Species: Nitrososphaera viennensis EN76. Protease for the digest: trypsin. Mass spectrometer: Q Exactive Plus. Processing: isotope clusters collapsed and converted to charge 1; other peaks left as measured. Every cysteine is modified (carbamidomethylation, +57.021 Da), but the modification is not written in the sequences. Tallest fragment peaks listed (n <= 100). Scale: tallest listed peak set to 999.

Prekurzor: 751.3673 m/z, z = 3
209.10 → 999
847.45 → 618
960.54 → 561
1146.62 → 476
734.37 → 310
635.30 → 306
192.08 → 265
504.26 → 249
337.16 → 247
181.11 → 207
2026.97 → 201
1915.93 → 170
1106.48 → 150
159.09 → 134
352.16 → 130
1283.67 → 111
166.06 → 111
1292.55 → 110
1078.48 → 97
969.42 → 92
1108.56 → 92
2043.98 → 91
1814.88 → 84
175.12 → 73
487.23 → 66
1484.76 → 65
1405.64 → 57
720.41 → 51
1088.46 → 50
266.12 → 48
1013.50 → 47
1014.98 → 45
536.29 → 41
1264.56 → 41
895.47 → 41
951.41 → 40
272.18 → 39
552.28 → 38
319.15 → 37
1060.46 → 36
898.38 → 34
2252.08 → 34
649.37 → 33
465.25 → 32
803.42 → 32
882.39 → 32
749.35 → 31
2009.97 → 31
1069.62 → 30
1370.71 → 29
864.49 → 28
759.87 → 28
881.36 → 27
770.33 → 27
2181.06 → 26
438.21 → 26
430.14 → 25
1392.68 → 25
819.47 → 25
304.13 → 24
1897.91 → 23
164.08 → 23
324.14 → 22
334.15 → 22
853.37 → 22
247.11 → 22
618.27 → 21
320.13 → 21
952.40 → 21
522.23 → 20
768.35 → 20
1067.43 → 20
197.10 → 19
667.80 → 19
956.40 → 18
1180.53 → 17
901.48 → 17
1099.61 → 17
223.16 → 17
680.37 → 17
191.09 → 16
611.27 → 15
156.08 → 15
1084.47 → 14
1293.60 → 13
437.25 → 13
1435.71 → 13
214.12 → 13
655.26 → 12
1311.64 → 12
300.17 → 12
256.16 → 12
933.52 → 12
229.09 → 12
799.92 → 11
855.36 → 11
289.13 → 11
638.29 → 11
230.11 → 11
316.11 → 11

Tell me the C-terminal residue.
Residue: arginine (R).

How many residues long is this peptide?
19 residues in total.

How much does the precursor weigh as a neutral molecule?
2251.080 Da, i.e. (m/z − 1.00728) × 3.

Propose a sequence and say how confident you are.
AHQTGCINSHWILVMPTMR [very strong, 99%]

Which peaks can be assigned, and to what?
209.10 -> b2; 847.45 -> y7; 960.54 -> y8; 1146.62 -> y9; 734.37 -> y6; 635.30 -> y5; 504.26 -> y4; 337.16 -> b3; 181.11 -> a2; 2026.97 -> y17-NH3; 1915.93 -> y16; 1106.48 -> b10; 159.09 -> W immonium; 1283.67 -> y10; 1292.55 -> b11; 1078.48 -> a10; 969.42 -> b9; 2043.98 -> y17; 1814.88 -> y15; 175.12 -> y1; 487.23 -> y4-NH3; 1484.76 -> y12; 1405.64 -> b12; 1088.46 -> b10-H2O; 266.12 -> internal-HQ; 1013.50 -> y17-H2O^2+; 1264.56 -> a11; 951.41 -> b9-H2O; 272.18 -> internal-WI-CO; 319.15 -> b3-H2O; 2252.08 -> prec; 882.39 -> b8; 1370.71 -> y11; 759.87 -> b13^2+; 2181.06 -> y18; 438.21 -> b4; 1897.91 -> y16-H2O; 324.14 -> internal-HW; 618.27 -> y5-NH3; 320.13 -> b3-NH3; 952.40 -> b9-NH3; 768.35 -> b7; 191.09 -> b2-H2O; 655.26 -> b6; 300.17 -> internal-WI; 289.13 -> y2-NH3; 230.11 -> internal-QT